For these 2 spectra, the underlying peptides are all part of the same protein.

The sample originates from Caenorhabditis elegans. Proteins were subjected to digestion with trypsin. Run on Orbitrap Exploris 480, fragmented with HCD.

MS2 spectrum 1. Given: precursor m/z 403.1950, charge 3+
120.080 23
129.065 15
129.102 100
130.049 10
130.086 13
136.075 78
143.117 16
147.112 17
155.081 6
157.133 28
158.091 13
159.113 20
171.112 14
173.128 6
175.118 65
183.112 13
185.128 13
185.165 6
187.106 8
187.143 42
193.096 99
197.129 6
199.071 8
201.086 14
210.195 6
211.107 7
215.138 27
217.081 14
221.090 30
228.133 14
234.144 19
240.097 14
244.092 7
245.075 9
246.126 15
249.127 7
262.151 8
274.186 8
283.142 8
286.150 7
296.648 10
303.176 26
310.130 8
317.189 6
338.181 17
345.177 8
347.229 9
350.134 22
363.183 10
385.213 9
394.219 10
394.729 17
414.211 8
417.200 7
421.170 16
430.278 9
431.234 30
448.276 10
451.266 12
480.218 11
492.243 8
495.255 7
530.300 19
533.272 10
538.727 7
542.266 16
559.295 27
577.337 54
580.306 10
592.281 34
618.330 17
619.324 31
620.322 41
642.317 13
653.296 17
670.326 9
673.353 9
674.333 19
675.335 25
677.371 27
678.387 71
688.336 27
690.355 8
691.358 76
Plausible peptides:
1. GYEAVEQQQR 0.99
Annotated peaks:
- immonium Y, 136.075
- y(1)-NH3, 158.091
- y(1), 175.118
- a(2), 193.096
- b(2), 221.090
- y(2)-NH3, 286.150
- y(2), 303.176
- b(3), 350.134
- y(3)-NH3, 414.211
- b(4), 421.170
- y(3), 431.234
- y(4)-NH3, 542.266
- y(4), 559.295
- y(5)-H2O, 670.326
- y(5), 688.336

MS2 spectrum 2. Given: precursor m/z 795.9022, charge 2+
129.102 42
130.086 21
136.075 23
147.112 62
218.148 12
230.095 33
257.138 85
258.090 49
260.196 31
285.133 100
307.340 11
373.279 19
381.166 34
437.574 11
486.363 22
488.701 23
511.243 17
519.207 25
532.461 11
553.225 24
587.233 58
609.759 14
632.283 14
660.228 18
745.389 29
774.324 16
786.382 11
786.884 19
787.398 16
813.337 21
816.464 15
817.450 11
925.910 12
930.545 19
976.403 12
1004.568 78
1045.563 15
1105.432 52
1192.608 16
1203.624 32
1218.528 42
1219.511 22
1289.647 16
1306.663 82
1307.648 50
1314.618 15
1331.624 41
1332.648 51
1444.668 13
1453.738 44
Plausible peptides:
1. HFNGMPEYELLIK 0.99
Annotated peaks:
- y(1)-H2O, 129.102
- y(1)-NH3, 130.086
- immonium Y, 136.075
- y(1), 147.112
- a(2), 257.138
- y(2), 260.196
- b(2), 285.133
- y(3), 373.279
- b(3)-H2O, 381.166
- y(4), 486.363
- b(8)++, 488.701
- PEYE internal, 519.207
- b(9)++, 553.225
- b(5), 587.233
- b(10)++, 609.759
- precursor-H2O++, 786.884
- precursor-NH3++, 787.398
- b(7), 813.337
- b(8), 976.403
- y(8), 1004.568
- b(9), 1105.432
- y(10), 1192.608
- b(10), 1218.528
- y(11)-NH3, 1289.647
- y(11), 1306.663
- b(11), 1331.624
- b(12), 1444.668
- y(12), 1453.738

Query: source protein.
Vitellogenin-1 (vit-1, P55155).